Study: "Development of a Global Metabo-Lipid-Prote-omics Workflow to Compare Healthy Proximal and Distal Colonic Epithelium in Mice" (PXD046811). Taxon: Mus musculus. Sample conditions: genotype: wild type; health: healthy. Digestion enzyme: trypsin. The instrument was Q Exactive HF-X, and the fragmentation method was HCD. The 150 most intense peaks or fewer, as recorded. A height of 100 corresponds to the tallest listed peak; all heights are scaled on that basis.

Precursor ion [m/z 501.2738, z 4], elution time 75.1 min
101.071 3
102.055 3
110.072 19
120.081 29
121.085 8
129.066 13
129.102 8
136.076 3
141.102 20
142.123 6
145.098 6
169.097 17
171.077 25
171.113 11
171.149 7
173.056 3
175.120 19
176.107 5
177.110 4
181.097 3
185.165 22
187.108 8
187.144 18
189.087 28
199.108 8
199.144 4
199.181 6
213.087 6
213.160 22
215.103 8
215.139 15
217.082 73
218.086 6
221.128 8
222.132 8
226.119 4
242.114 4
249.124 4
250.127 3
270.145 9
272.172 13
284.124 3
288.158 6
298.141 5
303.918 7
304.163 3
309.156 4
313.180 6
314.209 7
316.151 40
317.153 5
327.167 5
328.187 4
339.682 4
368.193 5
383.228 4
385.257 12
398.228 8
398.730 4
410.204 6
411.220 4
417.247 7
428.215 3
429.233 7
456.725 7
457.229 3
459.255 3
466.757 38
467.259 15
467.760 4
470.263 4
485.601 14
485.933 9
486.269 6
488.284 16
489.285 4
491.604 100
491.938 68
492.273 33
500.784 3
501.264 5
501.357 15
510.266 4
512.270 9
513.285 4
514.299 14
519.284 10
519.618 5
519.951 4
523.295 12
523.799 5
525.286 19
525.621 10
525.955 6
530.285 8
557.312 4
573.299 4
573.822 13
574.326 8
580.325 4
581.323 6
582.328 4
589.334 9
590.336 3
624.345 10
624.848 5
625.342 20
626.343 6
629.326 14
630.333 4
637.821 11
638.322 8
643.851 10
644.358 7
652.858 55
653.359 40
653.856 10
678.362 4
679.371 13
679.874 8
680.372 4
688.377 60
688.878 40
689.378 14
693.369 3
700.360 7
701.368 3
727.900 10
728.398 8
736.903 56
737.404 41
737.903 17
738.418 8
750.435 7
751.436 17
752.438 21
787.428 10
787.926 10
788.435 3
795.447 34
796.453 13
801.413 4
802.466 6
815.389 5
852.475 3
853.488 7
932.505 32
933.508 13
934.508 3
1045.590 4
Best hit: TDVLTPAGTTIHGLHALER (99%)
Monoisotopic mass: 2001.0643 Da
Precursor mass error: +0.9 ppm
Intensity explained: 75%
Cleavages seen: 17 of 18
Protein: Pyrroline-5-carboxylate reductase 3 (Pycr3, Q9DCC4)
Species: Mus musculus
Neutral mass: 2001.066 Da
Explained peaks: 101.071 internal AG-28, 102.055 Imm-E, 110.072 Imm-H, 129.066 internal AG, 141.102 internal PA-28, 169.097 internal PA, 171.113 internal GL, 175.120 y1, 181.097 internal TP-18, 185.165 internal VL-28, 187.108 internal DV-28, 187.144 internal LT-28, 189.087 a2, 199.108 internal TP, 213.160 internal VL, 215.103 internal DV, 215.139 internal LT, 217.082 b2, 218.086 b2 isotope, 226.119 internal PAG, 270.145 internal TPA, 288.158 a3, 298.141 b3-18, 304.163 y2, 314.209 internal VLT, 316.151 b3, 317.153 b3 isotope, 327.167 internal TPAG, 328.187 internal DVL, 383.228 internal LTPA, 398.228 y7^2, 398.730 y7^2 isotope, 411.220 b4-18, 417.247 y3, 428.215 internal PAGTT, 429.233 b4, 459.255 y13^3, 466.757 y8^2, 467.259 y8^2 isotope, 467.760 y8^2 2nd isotope, 488.284 y4, 489.285 y4 isotope, 491.604 y14^3, 491.938 y14^3 isotope, 492.273 y14^3 2nd isotope, 512.270 b5-18, 514.299 y9-18^2, 523.295 y9^2, 523.799 y9^2 isotope, 525.286 y15^3, 525.621 y15^3 isotope, 525.955 y15^3 2nd isotope, 530.285 b5, 573.822 y10^2, 574.326 y10^2 isotope, 624.345 y11^2, 624.848 y11^2 isotope, 625.342 y5, 626.343 y5 isotope, 643.851 y12-18^2, 644.358 y12-18^2 isotope, 652.858 y12^2, 653.359 y12^2 isotope, 653.856 y12^2 2nd isotope, 679.371 y13-18^2, 679.874 y13-18^2 isotope, 680.372 y13-18^2 2nd isotope, 688.377 y13^2, 688.878 y13^2 isotope, 689.378 y13^2 2nd isotope, 727.900 y14-18^2, 728.398 y14-18^2 isotope, 736.903 y14^2, 737.404 y14^2 isotope, 737.903 y14^2 2nd isotope, 738.418 y6, 787.428 y15^2, 787.926 y15^2 isotope, 795.447 y7, 796.453 y7 isotope, 932.505 y8, 933.508 y8 isotope, 934.508 y8 2nd isotope, 1045.590 y9
Probable co-eluting peptide: FKLEAPDADELPR, charge 3, m/z 500.93; its peaks: 272.172 y2, 385.257 y3, 589.334 b5, 629.326 y5, 700.360 y6, 801.413 b7, 815.389 y7